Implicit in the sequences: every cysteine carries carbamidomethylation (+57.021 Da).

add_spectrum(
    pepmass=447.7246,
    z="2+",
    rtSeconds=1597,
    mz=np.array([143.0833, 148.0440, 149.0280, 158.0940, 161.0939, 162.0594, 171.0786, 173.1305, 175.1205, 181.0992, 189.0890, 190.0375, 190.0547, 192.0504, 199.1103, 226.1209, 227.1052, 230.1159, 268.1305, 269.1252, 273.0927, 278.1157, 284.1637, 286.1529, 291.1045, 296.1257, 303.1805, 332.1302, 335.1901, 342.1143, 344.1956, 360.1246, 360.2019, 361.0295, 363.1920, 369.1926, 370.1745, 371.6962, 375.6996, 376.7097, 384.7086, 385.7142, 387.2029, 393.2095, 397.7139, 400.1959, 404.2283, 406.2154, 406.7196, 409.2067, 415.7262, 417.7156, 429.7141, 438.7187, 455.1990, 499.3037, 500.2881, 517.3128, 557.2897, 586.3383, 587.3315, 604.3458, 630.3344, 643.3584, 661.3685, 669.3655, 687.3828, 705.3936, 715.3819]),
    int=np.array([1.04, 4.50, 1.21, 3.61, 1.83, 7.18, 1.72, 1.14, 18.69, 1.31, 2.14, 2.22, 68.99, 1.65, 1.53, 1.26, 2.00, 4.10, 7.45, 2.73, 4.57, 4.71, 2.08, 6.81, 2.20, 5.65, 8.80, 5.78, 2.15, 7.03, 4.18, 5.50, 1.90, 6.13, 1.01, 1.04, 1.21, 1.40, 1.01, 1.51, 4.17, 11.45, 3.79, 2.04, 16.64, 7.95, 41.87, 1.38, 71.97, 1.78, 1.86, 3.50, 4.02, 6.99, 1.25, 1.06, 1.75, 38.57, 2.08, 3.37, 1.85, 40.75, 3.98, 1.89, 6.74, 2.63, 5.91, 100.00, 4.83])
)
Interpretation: (ac)-M(ox)TSLTQR [0.99]
Molecular formula: C35H63N11O14S; Cleavages seen: 6 of 6; Observed mass: 893.435 Da
Matched peaks: 158.09 (y1-NH3), 161.09 (int. TS-CO), 162.06 (a1), 171.08 (int. TS-H2O), 175.12 (y1), 189.09 (int. TS), 190.05 (b1), 227.11 (b2-CH4SO), 230.12 (int. TQ), 273.09 (b2-H2O), 286.15 (y2-NH3), 291.10 (b2), 303.18 (y2), 344.20 (y6-H2O^2+), 360.12 (b3-H2O), 387.20 (y3-NH3), 404.23 (y3), 415.73 (precursor-CH4SO^2+), 438.72 (precursor-H2O^2+), 499.30 (y4-H2O), 500.29 (y4-NH3), 517.31 (y4), 586.34 (y5-H2O), 604.35 (y5), 687.38 (y6-H2O), 705.39 (y6)

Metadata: Material from Homo sapiens was analysed. Protease for the digest: trypsin. Note that fragmentation was by HCD.